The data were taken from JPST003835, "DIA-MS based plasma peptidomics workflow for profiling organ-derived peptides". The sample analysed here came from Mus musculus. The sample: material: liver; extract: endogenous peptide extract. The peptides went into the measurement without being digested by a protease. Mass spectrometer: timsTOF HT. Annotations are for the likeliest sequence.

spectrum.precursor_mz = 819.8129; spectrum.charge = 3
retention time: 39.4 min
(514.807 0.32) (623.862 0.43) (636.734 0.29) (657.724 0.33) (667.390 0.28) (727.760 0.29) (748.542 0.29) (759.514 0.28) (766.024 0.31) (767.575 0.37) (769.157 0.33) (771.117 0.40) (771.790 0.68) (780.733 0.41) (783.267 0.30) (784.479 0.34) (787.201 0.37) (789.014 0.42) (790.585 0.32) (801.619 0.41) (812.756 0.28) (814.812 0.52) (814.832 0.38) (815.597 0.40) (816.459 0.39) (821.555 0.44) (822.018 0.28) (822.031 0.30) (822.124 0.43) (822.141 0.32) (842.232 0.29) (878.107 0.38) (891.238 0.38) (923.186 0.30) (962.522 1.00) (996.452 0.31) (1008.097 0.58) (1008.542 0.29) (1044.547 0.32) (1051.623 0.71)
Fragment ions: 962.52 b8; 816.46 b7-NH3
Interpretation: VPLVRHMESRIMIPLKISPLQ
Match confidence: 60%
Other candidates: another sequence or form (confidence 40%)
Precursor neutral mass: 2456.417 Da